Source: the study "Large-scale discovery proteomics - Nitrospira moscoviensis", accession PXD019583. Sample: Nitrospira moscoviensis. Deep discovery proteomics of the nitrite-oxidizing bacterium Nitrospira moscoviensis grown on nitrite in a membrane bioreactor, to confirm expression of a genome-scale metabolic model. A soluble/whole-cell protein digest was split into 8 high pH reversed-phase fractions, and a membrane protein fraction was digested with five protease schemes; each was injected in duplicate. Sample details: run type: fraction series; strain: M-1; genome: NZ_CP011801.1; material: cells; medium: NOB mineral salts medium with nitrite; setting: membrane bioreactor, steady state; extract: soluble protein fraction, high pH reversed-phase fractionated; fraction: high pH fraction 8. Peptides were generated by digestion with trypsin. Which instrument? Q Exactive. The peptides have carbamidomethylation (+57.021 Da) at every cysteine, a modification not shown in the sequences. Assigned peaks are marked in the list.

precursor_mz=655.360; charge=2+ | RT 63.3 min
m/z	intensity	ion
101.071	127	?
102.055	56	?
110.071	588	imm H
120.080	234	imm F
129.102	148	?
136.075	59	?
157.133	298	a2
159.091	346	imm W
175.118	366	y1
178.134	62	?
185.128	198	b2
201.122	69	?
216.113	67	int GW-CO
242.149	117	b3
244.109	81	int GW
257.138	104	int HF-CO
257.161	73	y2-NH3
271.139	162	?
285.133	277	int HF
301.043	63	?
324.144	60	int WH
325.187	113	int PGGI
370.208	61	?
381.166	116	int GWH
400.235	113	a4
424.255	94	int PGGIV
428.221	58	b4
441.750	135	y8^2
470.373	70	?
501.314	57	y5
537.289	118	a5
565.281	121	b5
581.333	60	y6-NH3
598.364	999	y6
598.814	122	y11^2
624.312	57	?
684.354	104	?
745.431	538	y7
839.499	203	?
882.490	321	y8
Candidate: LAGWHFPGGIVR
Probability: 99%
Monoisotopic mass: 1308.7091 Da
Explained intensity: 82%
Taxon: Nitrospira moscoviensis
Observed mass: 1308.705 Da